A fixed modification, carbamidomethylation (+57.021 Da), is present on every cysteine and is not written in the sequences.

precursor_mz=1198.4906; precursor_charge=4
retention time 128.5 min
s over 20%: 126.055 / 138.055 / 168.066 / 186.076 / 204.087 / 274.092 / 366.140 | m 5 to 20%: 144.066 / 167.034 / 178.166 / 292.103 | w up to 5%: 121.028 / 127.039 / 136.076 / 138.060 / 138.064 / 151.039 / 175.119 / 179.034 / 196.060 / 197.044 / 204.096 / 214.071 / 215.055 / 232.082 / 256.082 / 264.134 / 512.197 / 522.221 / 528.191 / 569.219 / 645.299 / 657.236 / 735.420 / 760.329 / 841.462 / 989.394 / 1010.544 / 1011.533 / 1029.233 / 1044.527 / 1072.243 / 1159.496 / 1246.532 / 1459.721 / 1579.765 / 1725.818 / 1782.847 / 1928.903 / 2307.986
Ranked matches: unassigned

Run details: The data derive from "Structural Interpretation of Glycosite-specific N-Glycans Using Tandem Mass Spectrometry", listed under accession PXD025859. Sample conditions: organism: Mus musculus; material: brain; treatment: untreated; extract: C18 desalting, MAX then HILIC glycopeptide enrichment. The proteins were cleaved with trypsin. Fragmentation was carried out by HCD, with Orbitrap Fusion Lumos as the instrument.